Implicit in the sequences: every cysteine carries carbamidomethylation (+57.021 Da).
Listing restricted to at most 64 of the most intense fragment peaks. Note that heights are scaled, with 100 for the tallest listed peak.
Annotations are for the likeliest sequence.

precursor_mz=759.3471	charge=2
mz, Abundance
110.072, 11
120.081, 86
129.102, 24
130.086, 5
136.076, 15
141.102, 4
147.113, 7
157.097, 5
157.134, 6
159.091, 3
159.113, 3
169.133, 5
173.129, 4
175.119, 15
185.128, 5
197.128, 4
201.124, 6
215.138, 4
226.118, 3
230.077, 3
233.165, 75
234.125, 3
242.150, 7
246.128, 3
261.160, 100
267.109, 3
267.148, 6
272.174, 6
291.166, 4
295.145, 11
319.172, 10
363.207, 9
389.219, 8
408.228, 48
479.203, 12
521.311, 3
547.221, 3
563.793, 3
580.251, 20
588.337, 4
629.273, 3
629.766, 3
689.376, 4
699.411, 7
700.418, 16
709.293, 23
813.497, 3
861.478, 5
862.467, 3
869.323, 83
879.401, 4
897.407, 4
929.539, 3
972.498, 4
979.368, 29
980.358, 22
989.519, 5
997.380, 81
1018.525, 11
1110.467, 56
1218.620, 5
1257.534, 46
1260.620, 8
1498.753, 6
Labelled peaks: 261.16: b2, 120.08: F immonium, 869.32: y7, 997.38: y8, 233.17: a2, 1110.47: y9, 408.23: b3, 1257.53: y10, 979.37: y8-H2O, 709.29: y6, 980.36: y8-NH3, 580.25: y5, 175.12: y1, 479.20: y4, 295.15: FF internal, 319.17: y3, 389.22: FLQ internal, 242.15: LQ internal, 267.15: FF-CO internal, 521.31: b4, 629.27: y10^2, 547.22: y9-NH3^2
Proposed peptide: LFFLQCETCGSR
P(correct): 99%
Mods: only the fixed ones
Molecular formula: C65H100N18O20S2
Precursor mass error: -0.4 ppm
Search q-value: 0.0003
Source protein: Eukaryotic translation initiation factor 2 subunit 2 (NEMVEDRAFT_v1g229337, A7S3Z5)
Order not shown by the fragments: L1-F2, G10-S11

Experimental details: Source organism: Nematostella vectensis. Protease for the digest: trypsin. Data acquired on Q Exactive. Peaks come from MaxQuant's processed lists, in which most multiply charged fragments are given as 1+.